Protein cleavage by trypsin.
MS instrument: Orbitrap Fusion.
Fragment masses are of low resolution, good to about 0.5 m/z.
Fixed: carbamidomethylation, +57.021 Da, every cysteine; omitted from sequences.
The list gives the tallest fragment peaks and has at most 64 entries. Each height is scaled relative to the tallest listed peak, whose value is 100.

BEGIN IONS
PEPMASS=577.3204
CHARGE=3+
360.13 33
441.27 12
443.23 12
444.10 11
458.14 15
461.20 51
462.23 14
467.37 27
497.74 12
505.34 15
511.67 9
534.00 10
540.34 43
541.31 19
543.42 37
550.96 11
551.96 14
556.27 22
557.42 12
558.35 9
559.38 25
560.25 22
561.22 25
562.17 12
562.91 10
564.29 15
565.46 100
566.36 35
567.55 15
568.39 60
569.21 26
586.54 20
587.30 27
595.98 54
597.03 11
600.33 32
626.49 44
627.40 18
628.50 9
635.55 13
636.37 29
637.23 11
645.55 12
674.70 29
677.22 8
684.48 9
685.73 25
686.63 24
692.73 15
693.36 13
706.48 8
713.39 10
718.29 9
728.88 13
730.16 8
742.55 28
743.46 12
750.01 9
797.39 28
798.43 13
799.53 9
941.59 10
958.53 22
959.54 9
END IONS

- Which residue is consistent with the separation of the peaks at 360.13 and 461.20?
  Gap: 101.07 | Match: threonine (T) | Residue mass: 101.05

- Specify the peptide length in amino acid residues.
  19 residues in total.

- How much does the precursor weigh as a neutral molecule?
  (m/z − 1.00728) × 3 = 1728.939 Da.

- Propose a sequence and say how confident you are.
  1. IDVLVSGIGTGGTVTGAGR 99%

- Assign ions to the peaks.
  360.13 [y(4)], 441.27 [b(4)], 461.20 [y(5)], 462.23 [y(5) M+1], 467.37 [y(11)++], 540.34 [b(5)], 541.31 [b(5) M+1], 560.25 [y(6)], 595.98 [y(14)++], 626.49 [b(14)-H2O++], 635.55 [b(14)++], 645.55 [y(15)++], 718.29 [y(8)], 750.01 [b(17)++], 797.39 [b(8)], 798.43 [b(8) M+1]

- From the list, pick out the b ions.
  b4, b5, b8, b14 and b17.